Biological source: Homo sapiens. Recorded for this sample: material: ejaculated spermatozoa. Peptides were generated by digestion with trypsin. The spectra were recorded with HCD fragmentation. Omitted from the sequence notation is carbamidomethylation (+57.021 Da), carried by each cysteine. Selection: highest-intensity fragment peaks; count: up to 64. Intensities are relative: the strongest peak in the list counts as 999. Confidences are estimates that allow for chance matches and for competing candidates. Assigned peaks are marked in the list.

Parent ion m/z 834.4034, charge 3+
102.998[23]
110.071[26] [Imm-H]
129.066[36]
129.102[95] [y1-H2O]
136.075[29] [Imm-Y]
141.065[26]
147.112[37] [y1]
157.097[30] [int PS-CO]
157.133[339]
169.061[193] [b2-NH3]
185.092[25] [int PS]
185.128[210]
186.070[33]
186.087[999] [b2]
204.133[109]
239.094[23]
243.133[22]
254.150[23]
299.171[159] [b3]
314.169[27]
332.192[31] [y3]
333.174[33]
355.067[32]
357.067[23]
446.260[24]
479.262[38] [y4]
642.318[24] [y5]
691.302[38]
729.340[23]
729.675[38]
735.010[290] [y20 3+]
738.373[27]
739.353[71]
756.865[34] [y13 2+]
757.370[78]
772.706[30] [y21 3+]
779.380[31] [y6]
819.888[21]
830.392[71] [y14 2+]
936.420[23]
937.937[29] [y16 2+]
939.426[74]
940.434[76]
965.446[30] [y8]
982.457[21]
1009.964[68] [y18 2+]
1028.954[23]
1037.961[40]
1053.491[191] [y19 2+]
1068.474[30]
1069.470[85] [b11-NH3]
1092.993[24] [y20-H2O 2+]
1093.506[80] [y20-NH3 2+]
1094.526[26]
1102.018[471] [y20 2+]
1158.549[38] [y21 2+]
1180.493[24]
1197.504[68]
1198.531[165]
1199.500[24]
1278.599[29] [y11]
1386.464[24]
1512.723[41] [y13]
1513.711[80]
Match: GQLPSGSSQFPHGQKGQ(deam)HYFGQK
Probability: 95%
Lower-ranked matches: none in contention
Matched intensity: 62%; From protein: Semenogelin-2 (SEMG2, Q02383); Organism: Homo sapiens